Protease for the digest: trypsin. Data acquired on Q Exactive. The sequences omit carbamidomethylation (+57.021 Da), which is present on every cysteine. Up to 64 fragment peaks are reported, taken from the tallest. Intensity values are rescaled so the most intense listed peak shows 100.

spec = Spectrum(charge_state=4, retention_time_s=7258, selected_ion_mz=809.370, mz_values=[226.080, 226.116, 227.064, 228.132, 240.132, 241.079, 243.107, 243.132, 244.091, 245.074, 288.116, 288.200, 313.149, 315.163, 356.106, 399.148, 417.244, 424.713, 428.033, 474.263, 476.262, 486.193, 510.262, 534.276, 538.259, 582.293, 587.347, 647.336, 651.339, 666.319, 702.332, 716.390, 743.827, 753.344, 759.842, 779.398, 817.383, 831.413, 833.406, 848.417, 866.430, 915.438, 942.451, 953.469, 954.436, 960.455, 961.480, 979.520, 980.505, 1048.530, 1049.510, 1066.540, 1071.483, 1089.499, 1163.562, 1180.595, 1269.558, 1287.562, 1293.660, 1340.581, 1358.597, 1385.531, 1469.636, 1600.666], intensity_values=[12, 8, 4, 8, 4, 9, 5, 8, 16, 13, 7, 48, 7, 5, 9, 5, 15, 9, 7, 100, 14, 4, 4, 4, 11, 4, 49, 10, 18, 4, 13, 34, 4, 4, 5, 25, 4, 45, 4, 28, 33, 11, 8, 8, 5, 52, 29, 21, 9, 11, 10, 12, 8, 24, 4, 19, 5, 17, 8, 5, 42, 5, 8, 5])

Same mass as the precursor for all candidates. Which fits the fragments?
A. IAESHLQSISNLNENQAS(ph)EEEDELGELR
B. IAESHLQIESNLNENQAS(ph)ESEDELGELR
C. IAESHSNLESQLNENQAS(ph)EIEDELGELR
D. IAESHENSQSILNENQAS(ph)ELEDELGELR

Select A (IAESHLQSISNLNENQAS(ph)EEEDELGELR).

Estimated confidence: 99%
Matched peaks:
- y2, 288.20
- y3, 417.24
- y4, 474.26
- y5, 587.35
- y6, 716.39
- y7, 831.41
- y8, 960.46
- y9, 1089.50
- y11, 1385.53
- b5, 538.26
- b6, 651.34
- b7, 779.40
- b8, 866.43
- b9, 979.52
- b10, 1066.54
- b11, 1180.60
- b12, 1293.66
- b12(2+), 647.34
- y8-18, 942.45
- y9-18, 1071.48
- y11-98, 1287.56
- y12-98, 1358.60
- y13-98(2+), 743.83
- y14-98, 1600.67
- y23-17(2+), 1340.58
- b8-18, 848.42
- b8-18(2+), 424.71
- b10-18, 1048.53
- b10-17, 1049.51
- b11-17, 1163.56
- b11-17(2+), 582.29
- b15-17(2+), 817.38
- a5, 510.26
- internal NE-18, 226.08
- internal ED-18, 227.06
- internal NL, 228.13
- internal NQ, 243.11
- internal EL, 243.13
- internal NE, 244.09
- internal ED, 245.07
- internal AES, 288.12
- internal ISN, 315.16
- internal NENQ, 486.19